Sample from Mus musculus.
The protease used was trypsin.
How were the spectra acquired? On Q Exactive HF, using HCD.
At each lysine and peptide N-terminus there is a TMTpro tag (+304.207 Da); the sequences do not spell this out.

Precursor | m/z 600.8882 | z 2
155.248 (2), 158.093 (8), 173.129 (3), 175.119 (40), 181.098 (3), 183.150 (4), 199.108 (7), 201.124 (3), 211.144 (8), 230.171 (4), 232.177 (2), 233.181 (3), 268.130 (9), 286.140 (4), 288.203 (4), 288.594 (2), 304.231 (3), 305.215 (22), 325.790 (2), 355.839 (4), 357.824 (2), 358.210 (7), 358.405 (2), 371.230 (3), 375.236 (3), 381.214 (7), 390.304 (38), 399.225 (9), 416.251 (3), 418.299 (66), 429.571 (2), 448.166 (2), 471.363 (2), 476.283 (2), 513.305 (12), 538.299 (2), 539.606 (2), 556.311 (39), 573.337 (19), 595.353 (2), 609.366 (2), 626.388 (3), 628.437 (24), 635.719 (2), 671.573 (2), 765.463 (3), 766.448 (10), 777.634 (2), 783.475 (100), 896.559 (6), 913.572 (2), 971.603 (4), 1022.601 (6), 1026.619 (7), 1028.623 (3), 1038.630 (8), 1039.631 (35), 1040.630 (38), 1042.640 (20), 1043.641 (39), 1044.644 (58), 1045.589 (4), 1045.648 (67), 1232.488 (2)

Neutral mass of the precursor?
1199.762 Da, from (m/z − 1.00728) × 2.

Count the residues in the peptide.
8 residues long.

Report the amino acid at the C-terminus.
Arginine (R).

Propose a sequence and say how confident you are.
IPIPTSLR
Conf.: confident, 99%

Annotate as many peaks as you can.
y1: 175.119
y2: 288.203
y3: 375.236
y4: 476.283
y5: 573.337
y7: 783.475
b1: 418.299
b3: 628.437
b6: 913.572
y1-NH3: 158.093
y3-NH3: 358.210
y5-NH3: 556.311
y7-H2O: 765.463
y7-NH3: 766.448
a1: 390.304
internal-SL-CO: 173.129
internal-PT-H2O: 181.098
internal-PI-CO: 183.150
internal-PT: 199.108
internal-SL: 201.124
internal-PI: 211.144
internal-PTS-H2O: 268.130
internal-PTS: 286.140
internal-IPTS: 399.225
internal-PIPTSL: 609.366
intact tag: 305.215

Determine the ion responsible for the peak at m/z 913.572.
m/z 913.572 is due to b6, that is, the first 6 residues (IPIPTS), charge 1+.

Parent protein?
Large ribosomal subunit protein uL14m (Mrpl14, Q9D1I6), residues 121 to 128.

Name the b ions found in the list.
b1, b3 and b6.